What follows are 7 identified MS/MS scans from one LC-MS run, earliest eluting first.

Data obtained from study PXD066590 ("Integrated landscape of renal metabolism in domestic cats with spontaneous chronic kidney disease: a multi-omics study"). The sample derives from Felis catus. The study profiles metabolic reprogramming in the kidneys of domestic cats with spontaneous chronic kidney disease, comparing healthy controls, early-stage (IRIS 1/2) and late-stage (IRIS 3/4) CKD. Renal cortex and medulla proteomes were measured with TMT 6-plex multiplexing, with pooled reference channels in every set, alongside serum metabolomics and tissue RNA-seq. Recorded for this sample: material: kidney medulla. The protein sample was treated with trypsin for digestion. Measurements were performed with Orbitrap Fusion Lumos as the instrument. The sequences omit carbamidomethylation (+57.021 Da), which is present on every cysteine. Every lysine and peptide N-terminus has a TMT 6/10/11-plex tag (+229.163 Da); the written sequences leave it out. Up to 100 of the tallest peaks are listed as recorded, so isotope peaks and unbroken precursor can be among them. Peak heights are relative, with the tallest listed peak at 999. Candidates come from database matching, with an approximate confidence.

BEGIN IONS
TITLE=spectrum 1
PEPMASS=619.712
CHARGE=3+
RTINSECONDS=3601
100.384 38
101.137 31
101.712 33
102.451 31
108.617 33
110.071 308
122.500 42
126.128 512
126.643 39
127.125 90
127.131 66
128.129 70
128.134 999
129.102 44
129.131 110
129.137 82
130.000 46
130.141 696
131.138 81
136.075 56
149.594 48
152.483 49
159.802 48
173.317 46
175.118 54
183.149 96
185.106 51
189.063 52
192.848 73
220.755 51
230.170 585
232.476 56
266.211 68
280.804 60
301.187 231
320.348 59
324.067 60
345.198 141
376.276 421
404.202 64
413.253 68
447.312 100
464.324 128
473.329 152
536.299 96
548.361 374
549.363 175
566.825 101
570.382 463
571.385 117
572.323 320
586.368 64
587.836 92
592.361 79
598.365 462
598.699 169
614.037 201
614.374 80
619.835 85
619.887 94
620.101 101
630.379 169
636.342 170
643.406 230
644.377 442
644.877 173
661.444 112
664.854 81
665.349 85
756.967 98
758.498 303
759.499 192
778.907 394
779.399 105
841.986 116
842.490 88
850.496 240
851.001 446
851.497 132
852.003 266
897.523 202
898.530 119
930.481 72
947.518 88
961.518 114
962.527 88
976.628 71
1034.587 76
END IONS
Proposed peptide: DLNPNFKPPK (high, 99%)
Explained peaks: 376.276 -> y1; 473.329 -> y2; 570.382 -> y3; 464.324 -> y4²⁺; 643.406 -> y7²⁺; 756.967 -> y9²⁺; 345.198 -> b1; 572.323 -> b3; 930.481 -> b6; 644.377 -> b7²⁺; 586.368 -> y6-NH3²⁺; 614.037 -> parent-NH3³⁺; 230.170 -> whole tag; 126.128 -> reporter ion; 127.125 -> reporter ion; 127.131 -> reporter ion; 128.129 -> reporter ion; 128.134 -> reporter ion; 129.131 -> reporter ion; 129.137 -> reporter ion; 130.141 -> reporter ion; 131.138 -> reporter ion; 571.385 -> y3+i; 614.374 -> parent-NH3³⁺+i; 644.877 -> b7²⁺+i
Probably co-isolated: VIM[Oxidation]VTGDHPITAK (3+), giving 447.312 -> y2; 548.361 -> y3; 661.444 -> y4; 758.498 -> y5; 961.518 -> b7

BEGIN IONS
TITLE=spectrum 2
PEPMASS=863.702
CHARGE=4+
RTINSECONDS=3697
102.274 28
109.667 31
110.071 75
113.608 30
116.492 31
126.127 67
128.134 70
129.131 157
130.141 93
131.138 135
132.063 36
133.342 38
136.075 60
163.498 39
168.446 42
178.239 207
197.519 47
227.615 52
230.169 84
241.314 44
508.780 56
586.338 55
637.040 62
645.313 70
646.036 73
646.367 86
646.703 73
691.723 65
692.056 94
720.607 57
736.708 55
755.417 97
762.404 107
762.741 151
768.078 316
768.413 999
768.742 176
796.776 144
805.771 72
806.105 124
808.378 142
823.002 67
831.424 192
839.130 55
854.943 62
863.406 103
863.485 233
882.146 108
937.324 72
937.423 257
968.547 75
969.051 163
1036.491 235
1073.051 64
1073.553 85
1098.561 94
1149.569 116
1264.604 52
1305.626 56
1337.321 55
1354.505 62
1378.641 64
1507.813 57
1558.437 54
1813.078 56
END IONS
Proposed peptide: VKETQKENYEHNDLVEYVCNPR (fairly high, 90%)
Explained peaks: 645.313 -> y5; 808.378 -> y6; 937.423 -> y7; 1036.491 -> y8; 1149.569 -> y9; 1264.604 -> y10; 1378.641 -> y11; 823.002 -> b8²⁺; 969.051 -> b10²⁺; 692.056 -> b11³⁺; 768.413 -> b13³⁺; 806.105 -> b14³⁺; 839.130 -> b15³⁺; 882.146 -> b16³⁺; 110.071 -> imm H; 136.075 -> imm Y; 230.169 -> whole tag; 126.127 -> reporter ion; 128.134 -> reporter ion; 129.131 -> reporter ion; 130.141 -> reporter ion; 131.138 -> reporter ion; 768.742 -> b13³⁺+i

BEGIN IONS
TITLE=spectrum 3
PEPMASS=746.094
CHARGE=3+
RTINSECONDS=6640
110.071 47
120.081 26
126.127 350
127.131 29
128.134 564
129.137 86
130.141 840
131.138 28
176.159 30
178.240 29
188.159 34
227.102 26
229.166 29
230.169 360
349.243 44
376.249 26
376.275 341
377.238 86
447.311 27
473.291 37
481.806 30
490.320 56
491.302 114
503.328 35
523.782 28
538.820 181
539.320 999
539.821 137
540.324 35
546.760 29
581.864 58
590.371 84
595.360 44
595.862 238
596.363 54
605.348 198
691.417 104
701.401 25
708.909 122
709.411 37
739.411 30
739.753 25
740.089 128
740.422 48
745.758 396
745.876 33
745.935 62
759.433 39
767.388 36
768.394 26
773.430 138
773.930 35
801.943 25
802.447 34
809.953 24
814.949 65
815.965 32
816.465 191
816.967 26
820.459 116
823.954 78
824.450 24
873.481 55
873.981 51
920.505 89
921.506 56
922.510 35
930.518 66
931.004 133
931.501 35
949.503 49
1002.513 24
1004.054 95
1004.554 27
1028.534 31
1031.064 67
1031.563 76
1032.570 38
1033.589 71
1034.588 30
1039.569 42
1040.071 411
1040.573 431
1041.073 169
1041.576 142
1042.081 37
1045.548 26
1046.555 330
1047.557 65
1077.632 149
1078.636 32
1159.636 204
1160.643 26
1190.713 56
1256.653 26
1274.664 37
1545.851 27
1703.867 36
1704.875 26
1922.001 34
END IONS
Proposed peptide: FLDKDLPEETVDK (high, 99%)
Explained peaks: 376.275 -> y1; 491.302 -> y2; 590.371 -> y3; 691.417 -> y4; 820.459 -> y5; 949.503 -> y6; 1046.555 -> y7; 523.782 -> y7²⁺; 1159.636 -> y8; 1274.664 -> y9; 816.465 -> y10²⁺; 930.518 -> y12²⁺; 377.238 -> b1; 490.320 -> b2; 605.348 -> b3; 481.806 -> b4²⁺; 1077.632 -> b5; 539.320 -> b5²⁺; 1190.713 -> b6; 595.862 -> b6²⁺; 708.909 -> b8²⁺; 1545.851 -> b9; 773.430 -> b9²⁺; 823.954 -> b10²⁺; 873.481 -> b11²⁺; 931.004 -> b12²⁺; 473.291 -> y2-H2O; 802.447 -> y5-H2O; 1028.534 -> y7-H2O; 1256.653 -> y9-H2O; 814.949 -> b10-H2O²⁺; 349.243 -> a1; 740.089 -> parent-H2O³⁺; 227.102 -> int PE; 701.401 -> int LDKD; 120.081 -> imm F; 230.169 -> whole tag; 126.127 -> reporter ion; 127.131 -> reporter ion; 128.134 -> reporter ion; 129.137 -> reporter ion; 130.141 -> reporter ion; 131.138 -> reporter ion; 539.821 -> b5²⁺+i; 540.324 -> b5²⁺+2i; 596.363 -> b6²⁺+i; 709.411 -> b8²⁺+i; 740.422 -> parent-H2O³⁺+i; 773.930 -> b9²⁺+i; 816.967 -> y10²⁺+i; 824.450 -> b10²⁺+i; 873.981 -> b11²⁺+i; 931.501 -> b12²⁺+i; 1047.557 -> y7+i; 1078.636 -> b5+i; 1160.643 -> y8+i

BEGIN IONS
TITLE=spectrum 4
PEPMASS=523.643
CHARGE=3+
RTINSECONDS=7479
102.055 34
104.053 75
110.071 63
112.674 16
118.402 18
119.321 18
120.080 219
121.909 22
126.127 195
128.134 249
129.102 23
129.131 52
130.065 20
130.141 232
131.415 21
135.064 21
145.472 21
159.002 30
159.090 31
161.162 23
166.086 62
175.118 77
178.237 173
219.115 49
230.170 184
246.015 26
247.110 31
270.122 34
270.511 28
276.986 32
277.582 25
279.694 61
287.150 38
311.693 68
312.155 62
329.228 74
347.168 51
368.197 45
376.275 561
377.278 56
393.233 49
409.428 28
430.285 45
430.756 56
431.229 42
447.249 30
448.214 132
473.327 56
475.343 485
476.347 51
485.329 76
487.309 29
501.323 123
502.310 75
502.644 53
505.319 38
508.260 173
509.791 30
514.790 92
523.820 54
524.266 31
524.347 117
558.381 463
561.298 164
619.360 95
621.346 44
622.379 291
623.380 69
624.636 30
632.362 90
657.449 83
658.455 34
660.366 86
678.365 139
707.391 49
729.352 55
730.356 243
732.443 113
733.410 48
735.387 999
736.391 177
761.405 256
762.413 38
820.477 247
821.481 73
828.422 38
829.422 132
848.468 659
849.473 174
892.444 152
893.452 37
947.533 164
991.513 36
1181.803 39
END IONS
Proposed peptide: YDLGGLVM[Oxidation]VK (high, 99%)
Explained peaks: 376.275 -> y1; 475.343 -> y2; 622.379 -> y3; 311.693 -> y3²⁺; 393.233 -> b1; 508.260 -> b2; 621.346 -> b3; 678.365 -> b4; 735.387 -> b5; 848.468 -> b6; 947.533 -> b7; 558.381 -> y3-CH4SO; 279.694 -> y3-CH4SO²⁺; 657.449 -> y4-CH4SO; 707.391 -> a5; 820.477 -> a6; 502.310 -> parent-CH4SO³⁺; 219.115 -> int VM[Oxidation]-CO; 247.110 -> int VM[Oxidation]; 104.053 -> imm M; 230.170 -> whole tag; 126.127 -> reporter ion; 128.134 -> reporter ion; 129.131 -> reporter ion; 130.141 -> reporter ion; 377.278 -> y1+i; 476.347 -> y2+i; 502.644 -> parent-CH4SO³⁺+i; 623.380 -> y3+i; 658.455 -> y4-CH4SO+i; 736.391 -> b5+i; 821.481 -> a6+i; 849.473 -> b6+i

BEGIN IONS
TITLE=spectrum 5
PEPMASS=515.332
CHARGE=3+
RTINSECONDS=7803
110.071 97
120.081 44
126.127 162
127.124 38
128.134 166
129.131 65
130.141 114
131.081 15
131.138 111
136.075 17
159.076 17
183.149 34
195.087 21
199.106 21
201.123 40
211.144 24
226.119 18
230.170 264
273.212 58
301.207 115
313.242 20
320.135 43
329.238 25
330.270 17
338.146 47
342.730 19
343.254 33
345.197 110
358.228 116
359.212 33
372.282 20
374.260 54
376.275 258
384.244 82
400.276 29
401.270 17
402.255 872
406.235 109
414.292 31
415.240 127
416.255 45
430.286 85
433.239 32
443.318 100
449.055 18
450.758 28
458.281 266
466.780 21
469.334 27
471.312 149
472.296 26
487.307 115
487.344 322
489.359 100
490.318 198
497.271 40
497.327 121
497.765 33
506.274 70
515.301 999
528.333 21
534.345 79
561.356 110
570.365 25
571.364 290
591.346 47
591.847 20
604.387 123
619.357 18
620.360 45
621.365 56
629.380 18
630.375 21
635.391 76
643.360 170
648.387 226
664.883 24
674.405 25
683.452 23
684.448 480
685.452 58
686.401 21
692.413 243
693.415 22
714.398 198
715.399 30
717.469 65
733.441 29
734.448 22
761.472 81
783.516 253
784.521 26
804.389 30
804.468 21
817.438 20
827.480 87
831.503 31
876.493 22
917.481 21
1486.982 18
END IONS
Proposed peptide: EVLLVLSANK (high, 99%)
Explained peaks: 376.275 -> y1; 490.318 -> y2; 561.356 -> y3; 648.387 -> y4; 761.472 -> y5; 359.212 -> b1; 458.281 -> b2; 571.364 -> b3; 684.448 -> b4; 783.516 -> b5; 630.375 -> y4-H2O; 430.286 -> a2; 230.170 -> whole tag; 126.127 -> reporter ion; 127.124 -> reporter ion; 128.134 -> reporter ion; 129.131 -> reporter ion; 130.141 -> reporter ion; 131.138 -> reporter ion; 685.452 -> b4+i; 784.521 -> b5+i

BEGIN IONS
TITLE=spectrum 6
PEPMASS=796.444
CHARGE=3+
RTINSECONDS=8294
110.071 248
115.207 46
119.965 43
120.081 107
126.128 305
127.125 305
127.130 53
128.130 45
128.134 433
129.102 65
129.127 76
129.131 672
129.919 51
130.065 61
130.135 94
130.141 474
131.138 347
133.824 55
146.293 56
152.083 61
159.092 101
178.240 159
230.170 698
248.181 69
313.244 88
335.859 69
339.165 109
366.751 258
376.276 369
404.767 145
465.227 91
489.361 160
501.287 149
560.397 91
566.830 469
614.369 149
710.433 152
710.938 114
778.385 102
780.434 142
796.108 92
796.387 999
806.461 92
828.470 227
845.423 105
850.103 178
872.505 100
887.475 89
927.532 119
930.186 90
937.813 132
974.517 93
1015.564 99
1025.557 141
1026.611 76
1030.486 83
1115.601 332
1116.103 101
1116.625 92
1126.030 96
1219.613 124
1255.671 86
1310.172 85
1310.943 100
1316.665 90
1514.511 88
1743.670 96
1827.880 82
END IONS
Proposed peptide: EAALVDVVNDGVEDLRSK (fairly high, 90%)
Explained peaks: 376.276 -> y1; 366.751 -> y4²⁺; 566.830 -> y8²⁺; 780.434 -> y12²⁺; 887.475 -> y14²⁺; 501.287 -> b3; 614.369 -> b4; 828.470 -> b6; 927.532 -> b7; 1026.611 -> b8; 1255.671 -> b10; 230.170 -> whole tag; 126.128 -> reporter ion; 127.125 -> reporter ion; 127.130 -> reporter ion; 128.130 -> reporter ion; 128.134 -> reporter ion; 129.127 -> reporter ion; 129.131 -> reporter ion; 130.135 -> reporter ion; 130.141 -> reporter ion; 131.138 -> reporter ion

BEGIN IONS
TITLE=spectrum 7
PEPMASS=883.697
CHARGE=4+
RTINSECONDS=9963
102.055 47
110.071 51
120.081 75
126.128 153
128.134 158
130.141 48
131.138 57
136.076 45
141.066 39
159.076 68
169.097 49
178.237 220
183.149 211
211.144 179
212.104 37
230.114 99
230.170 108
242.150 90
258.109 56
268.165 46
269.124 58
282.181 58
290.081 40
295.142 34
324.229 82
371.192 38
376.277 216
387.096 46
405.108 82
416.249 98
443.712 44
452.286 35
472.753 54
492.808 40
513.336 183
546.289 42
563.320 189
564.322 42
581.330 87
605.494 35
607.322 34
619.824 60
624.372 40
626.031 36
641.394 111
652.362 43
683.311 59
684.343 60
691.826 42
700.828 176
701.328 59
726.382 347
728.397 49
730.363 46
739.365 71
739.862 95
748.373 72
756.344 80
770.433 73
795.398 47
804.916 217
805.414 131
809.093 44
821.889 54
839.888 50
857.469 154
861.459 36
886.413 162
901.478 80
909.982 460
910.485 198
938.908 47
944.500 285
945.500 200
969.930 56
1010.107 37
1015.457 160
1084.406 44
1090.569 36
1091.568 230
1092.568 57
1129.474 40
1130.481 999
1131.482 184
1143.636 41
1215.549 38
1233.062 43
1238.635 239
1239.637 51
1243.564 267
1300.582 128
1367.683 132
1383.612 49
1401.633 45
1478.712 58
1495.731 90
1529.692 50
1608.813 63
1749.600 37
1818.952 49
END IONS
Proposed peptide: WFYCEDLGTQLAPIIQEFFSSEQHK (high, 99%)
Explained peaks: 376.277 -> y1; 513.336 -> y2; 641.394 -> y3; 770.433 -> y4; 857.469 -> y5; 944.500 -> y6; 472.753 -> y6²⁺; 1091.568 -> y7; 546.289 -> y7²⁺; 1238.635 -> y8; 619.824 -> y8²⁺; 1367.683 -> y9; 684.343 -> y9²⁺; 1495.731 -> y10; 748.373 -> y10²⁺; 1608.813 -> y11; 804.916 -> y11²⁺; 861.459 -> y12²⁺; 1818.952 -> y13; 909.982 -> y13²⁺; 416.249 -> b1; 563.320 -> b2; 726.382 -> b3; 886.413 -> b4; 1015.457 -> b5; 1130.481 -> b6; 1243.564 -> b7; 1300.582 -> b8; 1401.633 -> b9; 1529.692 -> b10; 624.372 -> y3-NH3; 1478.712 -> y10-NH3; 739.365 -> y10-H2O²⁺; 739.862 -> y10-NH3²⁺; 901.478 -> y13-NH3²⁺; 1383.612 -> b9-H2O; 141.066 -> int GT-H2O; 159.076 -> int GT; 169.097 -> int AP; 183.149 -> int PI-CO; 211.144 -> int PI; 212.104 -> int TQ-H2O; 230.114 -> int TQ; 242.150 -> int QL; 258.109 -> int QE; 282.181 -> int LAP; 290.081 -> int CE; 295.142 -> int FF; 324.229 -> int PII; 371.192 -> int IQE; 387.096 -> int CED-H2O; 405.108 -> int CED; 452.286 -> int PIIQ; 581.330 -> int PIIQE; 728.397 -> int PIIQEF; 102.055 -> imm E; 110.071 -> imm H; 120.081 -> imm F; 136.076 -> imm Y; 230.170 -> whole tag; 126.128 -> reporter ion; 128.134 -> reporter ion; 130.141 -> reporter ion; 131.138 -> reporter ion; 564.322 -> b2+i; 805.414 -> y11²⁺+i; 910.485 -> y13²⁺+i; 945.500 -> y6+i; 1092.568 -> y7+i; 1131.482 -> b6+i; 1239.637 -> y8+i